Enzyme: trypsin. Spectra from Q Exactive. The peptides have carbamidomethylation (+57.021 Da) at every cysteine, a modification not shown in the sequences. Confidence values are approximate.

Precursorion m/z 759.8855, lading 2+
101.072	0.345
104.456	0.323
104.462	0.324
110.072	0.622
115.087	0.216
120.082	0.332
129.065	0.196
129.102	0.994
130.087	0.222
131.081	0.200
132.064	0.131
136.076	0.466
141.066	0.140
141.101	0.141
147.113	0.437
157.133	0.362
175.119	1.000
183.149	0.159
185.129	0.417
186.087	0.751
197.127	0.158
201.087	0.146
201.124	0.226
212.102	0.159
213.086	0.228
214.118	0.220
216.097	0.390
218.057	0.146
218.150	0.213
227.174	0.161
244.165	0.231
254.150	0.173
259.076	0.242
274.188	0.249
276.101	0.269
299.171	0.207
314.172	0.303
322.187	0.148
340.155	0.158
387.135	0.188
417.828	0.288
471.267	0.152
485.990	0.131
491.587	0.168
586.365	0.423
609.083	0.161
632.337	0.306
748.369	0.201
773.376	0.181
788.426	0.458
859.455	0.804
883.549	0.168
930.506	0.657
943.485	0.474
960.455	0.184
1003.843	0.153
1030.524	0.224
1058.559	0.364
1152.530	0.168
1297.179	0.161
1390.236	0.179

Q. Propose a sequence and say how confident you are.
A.
  LAEM[Oxidation]QAASDVQALR (99%)

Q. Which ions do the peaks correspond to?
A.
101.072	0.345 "Imm-Q"
104.456	0.323 "n/a"
104.462	0.324 "n/a"
110.072	0.622 "n/a"
115.087	0.216 "n/a"
120.082	0.332 "n/a"
129.065	0.196 "n/a"
129.102	0.994 "n/a"
130.087	0.222 "n/a"
131.081	0.200 "n/a"
132.064	0.131 "n/a"
136.076	0.466 "n/a"
141.066	0.140 "n/a"
141.101	0.141 "n/a"
147.113	0.437 "n/a"
157.133	0.362 "a2"
175.119	1.000 "y1"
183.149	0.159 "n/a"
185.129	0.417 "b2"
186.087	0.751 "n/a"
197.127	0.158 "n/a"
201.087	0.146 "n/a"
201.124	0.226 "n/a"
212.102	0.159 "n/a"
213.086	0.228 "n/a"
214.118	0.220 "n/a"
216.097	0.390 "n/a"
218.057	0.146 "n/a"
218.150	0.213 "n/a"
227.174	0.161 "n/a"
244.165	0.231 "n/a"
254.150	0.173 "n/a"
259.076	0.242 "n/a"
274.188	0.249 "n/a"
276.101	0.269 "n/a"
299.171	0.207 "int VQA"
314.172	0.303 "b3"
322.187	0.148 "n/a"
340.155	0.158 "n/a"
387.135	0.188 "n/a"
417.828	0.288 "n/a"
471.267	0.152 "n/a"
485.990	0.131 "n/a"
491.587	0.168 "n/a"
586.365	0.423 "y5"
609.083	0.161 "n/a"
632.337	0.306 "n/a"
748.369	0.201 "n/a"
773.376	0.181 "n/a"
788.426	0.458 "y7"
859.455	0.804 "y8"
883.549	0.168 "n/a"
930.506	0.657 "y9"
943.485	0.474 "n/a"
960.455	0.184 "n/a"
1003.843	0.153 "n/a"
1030.524	0.224 "n/a"
1058.559	0.364 "y10"
1152.530	0.168 "n/a"
1297.179	0.161 "n/a"
1390.236	0.179 "n/a"

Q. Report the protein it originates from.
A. DNA repair protein RecN (recN, A0ABR4RLJ5), residues 330 to 343.

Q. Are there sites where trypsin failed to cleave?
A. No missed cleavages.

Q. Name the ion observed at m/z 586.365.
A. For m/z 586.365, the assignment is y5: the last 5 residues (VQALR), charge 1+.

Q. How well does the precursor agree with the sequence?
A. Expected m/z 759.8827; deviation +3.7 ppm.